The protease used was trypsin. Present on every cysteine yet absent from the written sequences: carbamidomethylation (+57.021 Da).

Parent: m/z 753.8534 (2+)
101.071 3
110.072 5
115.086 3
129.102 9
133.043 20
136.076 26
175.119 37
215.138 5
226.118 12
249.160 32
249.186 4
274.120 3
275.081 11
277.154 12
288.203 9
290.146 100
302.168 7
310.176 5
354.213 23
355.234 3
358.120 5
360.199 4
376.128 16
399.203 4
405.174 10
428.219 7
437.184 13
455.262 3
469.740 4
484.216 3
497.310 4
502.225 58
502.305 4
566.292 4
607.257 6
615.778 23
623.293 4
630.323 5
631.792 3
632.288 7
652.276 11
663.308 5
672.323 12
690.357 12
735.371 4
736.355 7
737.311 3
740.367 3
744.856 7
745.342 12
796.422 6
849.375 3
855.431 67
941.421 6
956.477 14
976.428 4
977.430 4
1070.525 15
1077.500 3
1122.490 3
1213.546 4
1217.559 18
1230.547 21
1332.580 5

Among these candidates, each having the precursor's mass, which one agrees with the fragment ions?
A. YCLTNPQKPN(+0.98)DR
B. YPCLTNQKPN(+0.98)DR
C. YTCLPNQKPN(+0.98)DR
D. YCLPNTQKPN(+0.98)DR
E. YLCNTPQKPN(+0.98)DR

E, which is YLCNTPQKPN(+0.98)DR.

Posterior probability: 99%
Peaks accounted for: 101.071 is immonium Q; 133.043 is immonium C(cam); 136.076 is immonium Y; 175.119 is y1; 226.118 is int. PQ; 249.160 is a2; 274.120 is int. LC; 275.081 is int. CN; 277.154 is b2; 290.146 is y2; 354.213 is int. PQK; 358.120 is int. CNT-H2O; 376.128 is int. CNT; 405.174 is y3; 428.219 is y7 2+; 437.184 is b3; 455.262 is int. TPQK; 469.740 is y8-H2O 2+; 484.216 is y4-H2O; 502.225 is y4; 566.292 is int. PQKPN(+0.98); 615.778 is y10 2+; 630.323 is y5; 652.276 is b5; 672.323 is y11 2+; 740.367 is y6-H2O; 744.856 is parent-H2O 2+; 745.342 is parent-NH3 2+; 855.431 is y7; 956.477 is y8; 1070.525 is y9; 1217.559 is b10; 1230.547 is y10; 1332.580 is b11